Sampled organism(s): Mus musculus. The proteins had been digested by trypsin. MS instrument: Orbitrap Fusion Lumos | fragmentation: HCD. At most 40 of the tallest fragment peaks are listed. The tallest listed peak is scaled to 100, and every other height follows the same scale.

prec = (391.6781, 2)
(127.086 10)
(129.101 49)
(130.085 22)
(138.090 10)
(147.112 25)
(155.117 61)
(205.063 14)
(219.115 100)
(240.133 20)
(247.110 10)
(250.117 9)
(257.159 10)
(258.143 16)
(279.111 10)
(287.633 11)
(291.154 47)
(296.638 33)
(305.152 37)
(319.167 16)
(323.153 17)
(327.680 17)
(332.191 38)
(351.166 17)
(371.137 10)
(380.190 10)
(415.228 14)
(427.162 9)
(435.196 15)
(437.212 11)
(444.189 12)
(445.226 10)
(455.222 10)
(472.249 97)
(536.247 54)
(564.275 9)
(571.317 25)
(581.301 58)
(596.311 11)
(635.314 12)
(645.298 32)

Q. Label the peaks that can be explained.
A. {"147.11": "y1 +K", "332.19": "y3 +GQ", "536.25": "y5 +GM(+15.99)", "635.31": "y6 +V", "247.11": "b2 +M(+15.99)V", "129.10": "y1-H2O", "130.09": "y1-NH3", "257.16": "y2-H2O", "258.14": "y2-NH3", "415.23": "y4-CH4SO", "472.25": "y5-CH4SO", "571.32": "y6-CH4SO", "240.13": "b3-CH4SO", "444.19": "b5-CH4SO", "219.12": "a2"}

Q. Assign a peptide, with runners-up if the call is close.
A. M(+15.99)VGM(+15.99)GQK - high

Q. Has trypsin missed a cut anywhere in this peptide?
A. Missed sites: 0.